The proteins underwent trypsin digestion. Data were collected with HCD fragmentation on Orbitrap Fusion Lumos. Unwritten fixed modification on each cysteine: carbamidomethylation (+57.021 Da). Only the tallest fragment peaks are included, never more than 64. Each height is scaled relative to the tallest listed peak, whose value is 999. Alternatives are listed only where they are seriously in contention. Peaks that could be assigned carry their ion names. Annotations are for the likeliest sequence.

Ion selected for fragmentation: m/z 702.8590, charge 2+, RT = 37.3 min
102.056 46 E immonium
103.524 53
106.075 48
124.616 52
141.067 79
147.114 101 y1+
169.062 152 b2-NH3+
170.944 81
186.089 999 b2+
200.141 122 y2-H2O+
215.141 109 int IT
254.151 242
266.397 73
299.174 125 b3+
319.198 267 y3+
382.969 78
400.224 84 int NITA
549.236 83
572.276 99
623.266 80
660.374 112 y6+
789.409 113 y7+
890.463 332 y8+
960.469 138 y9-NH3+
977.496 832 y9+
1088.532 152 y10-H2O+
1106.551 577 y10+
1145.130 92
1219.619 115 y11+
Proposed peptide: ANIESTENNITAK (99%)
Chemical formula: C57H97N17O24 | Theoretical neutral mass: 1403.6892 Da | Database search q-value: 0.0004 | Order taken from the database: A1-N2, N8-I10, T11-A12